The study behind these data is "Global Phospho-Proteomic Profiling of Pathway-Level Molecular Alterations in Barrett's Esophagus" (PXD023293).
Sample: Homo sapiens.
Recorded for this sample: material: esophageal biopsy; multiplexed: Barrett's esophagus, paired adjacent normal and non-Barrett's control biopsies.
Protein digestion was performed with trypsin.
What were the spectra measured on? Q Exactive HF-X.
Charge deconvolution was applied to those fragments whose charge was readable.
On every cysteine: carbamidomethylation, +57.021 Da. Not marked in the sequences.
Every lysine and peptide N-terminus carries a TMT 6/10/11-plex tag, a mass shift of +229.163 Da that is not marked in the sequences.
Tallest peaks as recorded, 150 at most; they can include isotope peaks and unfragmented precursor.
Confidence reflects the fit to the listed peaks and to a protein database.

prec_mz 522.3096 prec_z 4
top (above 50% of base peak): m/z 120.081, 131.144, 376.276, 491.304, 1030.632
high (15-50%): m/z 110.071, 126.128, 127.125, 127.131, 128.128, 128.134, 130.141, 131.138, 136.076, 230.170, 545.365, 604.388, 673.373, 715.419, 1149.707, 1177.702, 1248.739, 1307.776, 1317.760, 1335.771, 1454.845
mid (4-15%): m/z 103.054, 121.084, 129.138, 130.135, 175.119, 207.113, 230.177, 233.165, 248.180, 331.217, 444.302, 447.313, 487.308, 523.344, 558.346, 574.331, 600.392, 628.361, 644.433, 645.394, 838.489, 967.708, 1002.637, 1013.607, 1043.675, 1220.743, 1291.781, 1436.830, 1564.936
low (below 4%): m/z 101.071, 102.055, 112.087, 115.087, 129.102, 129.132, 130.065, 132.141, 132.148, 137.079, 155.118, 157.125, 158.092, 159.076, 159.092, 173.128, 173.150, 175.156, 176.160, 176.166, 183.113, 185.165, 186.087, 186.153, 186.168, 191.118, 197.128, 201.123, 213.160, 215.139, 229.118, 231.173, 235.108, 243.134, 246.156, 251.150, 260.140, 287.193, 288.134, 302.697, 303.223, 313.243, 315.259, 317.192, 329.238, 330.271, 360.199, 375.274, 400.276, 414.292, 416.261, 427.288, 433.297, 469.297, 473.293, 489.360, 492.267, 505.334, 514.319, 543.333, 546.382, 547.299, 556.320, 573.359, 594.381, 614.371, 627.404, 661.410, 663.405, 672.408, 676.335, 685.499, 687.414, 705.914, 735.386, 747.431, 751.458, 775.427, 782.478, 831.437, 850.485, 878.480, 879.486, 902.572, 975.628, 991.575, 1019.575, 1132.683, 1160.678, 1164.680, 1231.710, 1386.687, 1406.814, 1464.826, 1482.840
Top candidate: TLNN[+0.9840]KFASFIDK
Confidence: 95%
Modified residues: deamidation on N4; Calculated monoisotopic mass: 2085.2079 Da; Share of listed intensity explained: 74%; Backbone bonds with an ion: 11 of 11; Order taken from the database: none
Assigned peaks: imm. F at 120.081 | imm. F iso1 at 121.084 | reporter ion at 126.128 | reporter ion at 127.125 | reporter ion at 127.131 | reporter ion at 128.128 | reporter ion at 128.134 | reporter ion at 129.132 | reporter ion at 129.138 | reporter ion at 130.135 | reporter ion at 130.141 | reporter ion at 131.138 | reporter ion at 131.144 | reporter ion iso1 at 132.141 | reporter ion iso1 at 132.148 | internal AS at 159.076 | internal ID-CO at 201.123 | internal SF-CO at 207.113 | internal ID at 229.118 | whole tag at 230.170 | whole tag iso1 at 231.173 | internal SF at 235.108 | y2++ at 246.156 | y3++ at 302.697 | a1 at 303.223 | b1 at 331.217 | y1 at 376.276 | b2 at 444.302 | y2-H2O at 473.293 | y2 at 491.304 | internal KF at 505.334 | b3 at 558.346 | y3 at 604.388 | internal KFAS at 663.405 | b4 at 673.373 | y4 at 751.458 | y5 at 838.489 | a5 at 1002.637 | b5-NH3 at 1013.607 | b5 at 1030.632 | a6 at 1149.707 | b6-NH3 at 1160.678 | b6 at 1177.702 | a7 at 1220.743 | b7-NH3 at 1231.710 | b7 at 1248.739 | a8 at 1307.776 | b8-H2O at 1317.760 | b8 at 1335.771 | a9 at 1454.845 | b9-H2O at 1464.826 | b9 at 1482.840